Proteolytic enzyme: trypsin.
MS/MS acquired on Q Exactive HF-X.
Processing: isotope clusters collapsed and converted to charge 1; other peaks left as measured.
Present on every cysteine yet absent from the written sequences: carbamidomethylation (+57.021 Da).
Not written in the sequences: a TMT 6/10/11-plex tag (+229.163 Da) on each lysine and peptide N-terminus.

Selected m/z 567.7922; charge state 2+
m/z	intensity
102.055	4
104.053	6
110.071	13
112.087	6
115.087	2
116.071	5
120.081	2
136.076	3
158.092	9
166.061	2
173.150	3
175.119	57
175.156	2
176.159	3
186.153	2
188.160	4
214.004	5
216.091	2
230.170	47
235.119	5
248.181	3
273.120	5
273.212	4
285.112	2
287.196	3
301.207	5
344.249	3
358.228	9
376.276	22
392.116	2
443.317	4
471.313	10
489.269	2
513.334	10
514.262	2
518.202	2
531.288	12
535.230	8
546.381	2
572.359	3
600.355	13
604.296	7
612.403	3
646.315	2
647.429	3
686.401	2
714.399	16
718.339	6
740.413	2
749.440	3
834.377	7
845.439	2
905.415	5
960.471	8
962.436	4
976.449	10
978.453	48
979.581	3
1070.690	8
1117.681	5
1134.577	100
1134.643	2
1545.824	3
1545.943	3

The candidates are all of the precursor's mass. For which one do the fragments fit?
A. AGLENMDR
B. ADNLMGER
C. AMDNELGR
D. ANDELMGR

A, peptide AGLENMDR.

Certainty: 0.99
Fragment matches: 175.119 (y1), 535.230 (y4), 834.377 (y7), 301.207 (b1), 358.228 (b2), 471.313 (b3), 600.355 (b4), 714.399 (b5), 845.439 (b6), 960.471 (b7), 158.092 (y1-NH3), 273.120 (y2-NH3), 518.202 (y4-NH3), 273.212 (a1), 443.317 (a3), 572.359 (a4), 686.401 (a5), 1134.577 (precursor), 102.055 (E immonium), 104.053 (M immonium), 112.087 (R-NH3 immonium), 230.170 (intact tag)